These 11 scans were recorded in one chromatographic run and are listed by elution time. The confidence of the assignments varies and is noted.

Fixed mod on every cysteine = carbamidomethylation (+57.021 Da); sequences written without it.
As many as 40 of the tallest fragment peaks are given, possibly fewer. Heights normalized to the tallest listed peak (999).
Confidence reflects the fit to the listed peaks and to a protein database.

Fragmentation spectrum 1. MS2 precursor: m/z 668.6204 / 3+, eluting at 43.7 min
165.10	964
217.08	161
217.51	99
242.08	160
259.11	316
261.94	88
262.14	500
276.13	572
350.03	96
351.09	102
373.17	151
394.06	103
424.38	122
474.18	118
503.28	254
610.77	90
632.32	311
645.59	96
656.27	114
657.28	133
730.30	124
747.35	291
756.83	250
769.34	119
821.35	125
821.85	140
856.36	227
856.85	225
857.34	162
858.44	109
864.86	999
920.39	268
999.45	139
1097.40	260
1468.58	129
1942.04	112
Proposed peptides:
1) FQSEEQQQTEDELQDK plus a sodium ion in place of a proton (+21.982 Da), site not determined [40%]
Assigned peaks:
165.10	964	?
217.08	161	int SE
217.51	99	?
242.08	160	?
259.11	316	b2-NH3
261.94	88	?
262.14	500	y2
276.13	572	b2
350.03	96	?
351.09	102	?
373.17	151	y3-NH3
394.06	103	?
424.38	122	?
474.18	118	int QTED
503.28	254	y4
610.77	90	?
632.32	311	y5
645.59	96	?
656.27	114	?
657.28	133	?
730.30	124	?
747.35	291	y6
756.83	250	y12++
769.34	119	?
821.35	125	y13++
821.85	140	y13++ M+1
856.36	227	?
856.85	225	?
857.34	162	?
858.44	109	?
864.86	999	y14++
920.39	268	y15-NH3++
999.45	139	?
1097.40	260	?
1468.58	129	?
1942.04	112	?

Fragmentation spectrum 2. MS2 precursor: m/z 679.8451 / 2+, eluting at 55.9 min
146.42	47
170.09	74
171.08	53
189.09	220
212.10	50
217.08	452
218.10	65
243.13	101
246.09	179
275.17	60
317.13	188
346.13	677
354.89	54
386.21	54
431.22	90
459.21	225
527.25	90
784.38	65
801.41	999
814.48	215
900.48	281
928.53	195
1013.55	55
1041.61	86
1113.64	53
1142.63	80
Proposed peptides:
1) SEEIVPNSVEQK [90%]
Error: +2.3 ppm; Cleavages seen: 5 of 11; Protein: Alpha-S1-casein (CSN1S1, P02662); Peptide ends: one end was not made by the enzyme
Assigned peaks:
146.42	47	?
170.09	74	?
171.08	53	?
189.09	220	a2
212.10	50	int PN
217.08	452	b2
218.10	65	?
243.13	101	int EI
246.09	179	?
275.17	60	y2
317.13	188	?
346.13	677	b3
354.89	54	?
386.21	54	y3-H2O
431.22	90	a4
459.21	225	b4
527.25	90	?
784.38	65	y7-NH3
801.41	999	y7
814.48	215	?
900.48	281	y8
928.53	195	?
1013.55	55	y9
1041.61	86	?
1113.64	53	?
1142.63	80	?

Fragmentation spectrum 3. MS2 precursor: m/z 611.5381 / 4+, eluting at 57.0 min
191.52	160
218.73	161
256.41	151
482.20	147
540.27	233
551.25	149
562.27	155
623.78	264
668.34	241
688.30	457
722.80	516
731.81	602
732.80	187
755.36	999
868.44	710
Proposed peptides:
1) KNTM[Oxidation]EHVSSSEESIISQETYK [90%]
Error: +0.5 ppm; Cleavages seen: 7 of 20; Protein: Alpha-S2-casein (CSN1S2, P02663); Peptide ends: one end was not made by the enzyme
Assigned peaks:
191.52	160	?
218.73	161	?
256.41	151	?
482.20	147	?
540.27	233	y4
551.25	149	?
562.27	155	?
623.78	264	b11++
668.34	241	y5
688.30	457	b12++
722.80	516	b13-H2O++
731.81	602	b13++
732.80	187	?
755.36	999	y6
868.44	710	y7

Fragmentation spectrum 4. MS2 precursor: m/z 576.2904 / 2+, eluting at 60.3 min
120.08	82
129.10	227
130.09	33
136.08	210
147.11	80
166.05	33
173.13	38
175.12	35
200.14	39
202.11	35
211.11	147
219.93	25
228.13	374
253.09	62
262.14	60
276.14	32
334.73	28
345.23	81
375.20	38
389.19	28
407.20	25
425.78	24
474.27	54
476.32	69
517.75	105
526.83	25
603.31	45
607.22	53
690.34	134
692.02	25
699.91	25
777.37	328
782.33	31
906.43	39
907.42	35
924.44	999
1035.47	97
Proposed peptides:
1) VQFSSEEGLR [99%]
Error: +3.8 ppm; Cleavages seen: 7 of 9; Protein: SRA stem-loop-interacting RNA-binding protein, mitochondrial (SLIRP, Q9GZT3); Peptide ends: one end was not made by the enzyme
Assigned peaks:
120.08	82	immonium F
129.10	227	?
130.09	33	?
136.08	210	?
147.11	80	?
166.05	33	?
173.13	38	?
175.12	35	y1
200.14	39	a2
202.11	35	?
211.11	147	b2-NH3
219.93	25	?
228.13	374	b2
253.09	62	?
262.14	60	?
276.14	32	int QF
334.73	28	?
345.23	81	y3
375.20	38	b3
389.19	28	y7++
407.20	25	?
425.78	24	?
474.27	54	y4
476.32	69	?
517.75	105	y9-H2O++
526.83	25	?
603.31	45	y5
607.22	53	?
690.34	134	y6
692.02	25	?
699.91	25	?
777.37	328	y7
782.33	31	?
906.43	39	y8-H2O
907.42	35	y8-NH3
924.44	999	y8
1035.47	97	y9-NH3

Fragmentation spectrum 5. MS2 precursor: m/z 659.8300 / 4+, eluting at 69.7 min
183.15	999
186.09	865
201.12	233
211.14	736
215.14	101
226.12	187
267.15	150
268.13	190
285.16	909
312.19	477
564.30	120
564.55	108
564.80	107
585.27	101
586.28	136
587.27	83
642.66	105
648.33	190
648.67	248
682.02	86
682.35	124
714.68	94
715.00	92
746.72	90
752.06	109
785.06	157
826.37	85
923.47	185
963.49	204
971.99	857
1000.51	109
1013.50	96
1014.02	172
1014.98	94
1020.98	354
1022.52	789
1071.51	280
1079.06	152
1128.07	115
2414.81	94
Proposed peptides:
1) NAVPITPTLNREQLSTSEENS[Phospho]KK [40%]
2) NAVPITPTLNREQLS[Phospho]TSEENSKK [25%]
3) NAVPITPTLNREQLSTS[Phospho]EENSKK [20%]
The fragments leave the site open.
Protein: Alpha-S2-casein (CSN1S2, P02663)
Assigned peaks (top candidate):
183.15	999	int PI-CO
186.09	865	b2
201.12	233	int LS
211.14	736	int PI
215.14	101	int IT
226.12	187	?
267.15	150	b3-H2O
268.13	190	b3-NH3
285.16	909	b3
312.19	477	int PIT
564.30	120	?
564.55	108	?
564.80	107	?
585.27	101	?
586.28	136	?
587.27	83	?
642.66	105	?
648.33	190	?
648.67	248	?
682.02	86	?
682.35	124	?
714.68	94	y18+++
715.00	92	?
746.72	90	?
752.06	109	?
785.06	157	?
826.37	85	?
923.47	185	y16-H3PO4++
963.49	204	?
971.99	857	y17-H3PO4++
1000.51	109	?
1013.50	96	?
1014.02	172	?
1014.98	94	?
1020.98	354	y17++
1022.52	789	y18-H3PO4++
1071.51	280	y18++
1079.06	152	y19-H3PO4++
1128.07	115	y19++
2414.81	94	?

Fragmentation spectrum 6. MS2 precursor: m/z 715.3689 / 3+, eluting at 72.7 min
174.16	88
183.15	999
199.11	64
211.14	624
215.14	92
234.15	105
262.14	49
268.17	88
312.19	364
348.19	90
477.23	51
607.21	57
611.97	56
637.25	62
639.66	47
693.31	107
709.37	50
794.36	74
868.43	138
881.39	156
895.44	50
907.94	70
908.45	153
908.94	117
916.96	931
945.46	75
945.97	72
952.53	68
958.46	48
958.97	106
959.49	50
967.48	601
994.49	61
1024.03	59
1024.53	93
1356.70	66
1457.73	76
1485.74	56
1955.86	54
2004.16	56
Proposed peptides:
1) PITPTLNREQLSTSEENSK [99%]
Error: +4.3 ppm; Cleavages seen: 10 of 18; Protein: Alpha-S2-casein (CSN1S2, P02663); Peptide ends: one end was not made by the enzyme
Assigned peaks:
174.16	88	?
183.15	999	a2
199.11	64	int TP
211.14	624	b2
215.14	92	int IT
234.15	105	y2
262.14	49	?
268.17	88	?
312.19	364	b3
348.19	90	y3
477.23	51	y4
607.21	57	?
611.97	56	?
637.25	62	?
639.66	47	?
693.31	107	y6
709.37	50	p-H2O+++
794.36	74	y7
868.43	138	y15++
881.39	156	y8
895.44	50	?
907.94	70	y16-H2O++
908.45	153	y16-NH3++
908.94	117	?
916.96	931	y16++
945.46	75	?
945.97	72	?
952.53	68	?
958.46	48	?
958.97	106	y17-NH3++
959.49	50	?
967.48	601	y17++
994.49	61	?
1024.03	59	y18++
1024.53	93	y18++ M+1
1356.70	66	?
1457.73	76	?
1485.74	56	?
1955.86	54	?
2004.16	56	?

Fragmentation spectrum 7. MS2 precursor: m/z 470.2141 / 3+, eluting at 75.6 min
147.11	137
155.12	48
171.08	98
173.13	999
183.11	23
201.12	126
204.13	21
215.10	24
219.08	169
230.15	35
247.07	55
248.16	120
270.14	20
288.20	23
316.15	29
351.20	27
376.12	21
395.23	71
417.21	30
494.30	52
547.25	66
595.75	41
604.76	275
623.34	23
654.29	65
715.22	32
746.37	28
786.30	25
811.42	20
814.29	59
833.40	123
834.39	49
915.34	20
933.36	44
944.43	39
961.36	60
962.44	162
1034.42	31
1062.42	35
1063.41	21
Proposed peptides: unidentified

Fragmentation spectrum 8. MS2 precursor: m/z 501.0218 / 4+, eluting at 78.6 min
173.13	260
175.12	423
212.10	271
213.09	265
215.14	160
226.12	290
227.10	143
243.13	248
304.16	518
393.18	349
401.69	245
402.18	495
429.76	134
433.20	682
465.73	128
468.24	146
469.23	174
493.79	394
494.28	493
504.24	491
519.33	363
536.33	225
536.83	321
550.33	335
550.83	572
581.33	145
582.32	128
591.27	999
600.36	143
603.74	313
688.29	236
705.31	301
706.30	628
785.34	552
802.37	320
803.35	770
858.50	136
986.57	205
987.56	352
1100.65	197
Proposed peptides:
1) KYKVPQ[Deamidated]LEIVPNSAEER [55%]
2) KYKVPQLEIVPN[Deamidated]SAEER [40%]
The fragments leave the site open.
Protein: Alpha-S1-casein (CSN1S1, P02662)
Assigned peaks (top candidate):
173.13	260	?
175.12	423	y1
212.10	271	int PN
213.09	265	?
215.14	160	int Q[Deamidated]L-CO
226.12	290	?
227.10	143	int PQ[Deamidated]
243.13	248	int Q[Deamidated]L
304.16	518	y2
393.18	349	y7-NH3++
401.69	245	y7++
402.18	495	?
429.76	134	b7++
433.20	682	y3
465.73	128	?
468.24	146	?
469.23	174	int PQ[Deamidated]LE
493.79	394	?
494.28	493	b8++
504.24	491	y4
519.33	363	b4
536.33	225	?
536.83	321	?
550.33	335	?
550.83	572	b9++
581.33	145	?
582.32	128	int PQ[Deamidated]LEI
591.27	999	y5
600.36	143	b10++
603.74	313	?
688.29	236	y6-NH3
705.31	301	y6
706.30	628	?
785.34	552	y7-NH3
802.37	320	y7
803.35	770	?
858.50	136	b7
986.57	205	?
987.56	352	b8
1100.65	197	b9

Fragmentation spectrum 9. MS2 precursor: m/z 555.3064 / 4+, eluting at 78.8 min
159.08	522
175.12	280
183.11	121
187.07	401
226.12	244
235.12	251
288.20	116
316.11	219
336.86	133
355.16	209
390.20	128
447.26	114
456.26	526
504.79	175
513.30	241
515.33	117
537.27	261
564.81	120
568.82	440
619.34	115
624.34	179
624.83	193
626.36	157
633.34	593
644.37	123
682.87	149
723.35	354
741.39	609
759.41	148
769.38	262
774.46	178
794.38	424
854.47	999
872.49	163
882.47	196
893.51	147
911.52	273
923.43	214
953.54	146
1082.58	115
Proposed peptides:
1) HPIKHQGLPQEVLN[Ammonia-loss]ENLLR [75%]
Assigned peaks:
159.08	522	?
175.12	280	y1
183.11	121	?
187.07	401	?
226.12	244	int PQ
235.12	251	b2
288.20	116	y2
316.11	219	?
336.86	133	b9+++
355.16	209	int PQE
390.20	128	?
447.26	114	b8-H2O++
456.26	526	b8++
504.79	175	b9++
513.30	241	?
515.33	117	y4
537.27	261	?
564.81	120	?
568.82	440	b10++
619.34	115	?
624.34	179	?
624.83	193	b11-NH3++
626.36	157	y5-H2O
633.34	593	b11++
644.37	123	y5
682.87	149	b12++
723.35	354	?
741.39	609	y6
759.41	148	?
769.38	262	?
774.46	178	?
794.38	424	?
854.47	999	y7
872.49	163	?
882.47	196	?
893.51	147	b8-H2O
911.52	273	b8
923.43	214	?
953.54	146	y8
1082.58	115	y9

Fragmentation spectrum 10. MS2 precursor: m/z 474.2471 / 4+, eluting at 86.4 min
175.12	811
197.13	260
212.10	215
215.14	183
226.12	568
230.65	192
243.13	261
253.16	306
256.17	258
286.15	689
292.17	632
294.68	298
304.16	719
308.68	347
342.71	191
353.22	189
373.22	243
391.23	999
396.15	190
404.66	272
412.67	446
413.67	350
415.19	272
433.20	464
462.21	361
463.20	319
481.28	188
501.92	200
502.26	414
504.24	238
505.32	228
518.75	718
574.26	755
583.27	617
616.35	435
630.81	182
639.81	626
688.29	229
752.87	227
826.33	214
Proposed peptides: no confident match

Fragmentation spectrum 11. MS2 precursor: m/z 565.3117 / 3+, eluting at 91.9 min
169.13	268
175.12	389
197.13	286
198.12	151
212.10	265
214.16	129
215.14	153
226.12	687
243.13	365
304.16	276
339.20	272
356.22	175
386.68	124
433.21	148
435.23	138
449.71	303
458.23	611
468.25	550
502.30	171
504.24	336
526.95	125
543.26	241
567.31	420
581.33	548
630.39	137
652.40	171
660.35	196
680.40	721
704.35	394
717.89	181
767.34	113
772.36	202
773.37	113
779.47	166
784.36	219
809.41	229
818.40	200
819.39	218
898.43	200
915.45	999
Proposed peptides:
1) VPQLEIVPNSAEERL [90%]
Error: +5.1 ppm; Cleavages seen: 6 of 14; Protein: Alpha-S1-casein (CSN1S1, P02662); Peptide ends: one end was not made by the enzyme
Assigned peaks:
169.13	268	a2
175.12	389	?
197.13	286	b2
198.12	151	?
212.10	265	?
214.16	129	?
215.14	153	?
226.12	687	?
243.13	365	?
304.16	276	?
339.20	272	int PQL
356.22	175	int LEI
386.68	124	?
433.21	148	?
435.23	138	?
449.71	303	y8-NH3++
458.23	611	y8++
468.25	550	int PQLE
502.30	171	?
504.24	336	?
526.95	125	?
543.26	241	?
567.31	420	b5
581.33	548	int PQLEI
630.39	137	?
652.40	171	a6
660.35	196	?
680.40	721	b6
704.35	394	y6
717.89	181	?
767.34	113	?
772.36	202	?
773.37	113	?
779.47	166	b7
784.36	219	?
809.41	229	?
818.40	200	y7
819.39	218	?
898.43	200	y8-NH3
915.45	999	y8

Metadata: The sample was obtained from Homo sapiens. Immunoprecipitates digested by SP3 on magnetic beads with trypsin, then SCX desalting. Label-free nanoLC on a C18 column with a 130 min gradient, run on an Orbitrap Exploris 480 with DDA and HCD fragmentation. Peptides were generated by digestion with trypsin. Instrument: Orbitrap Exploris 480; fragmentation: HCD.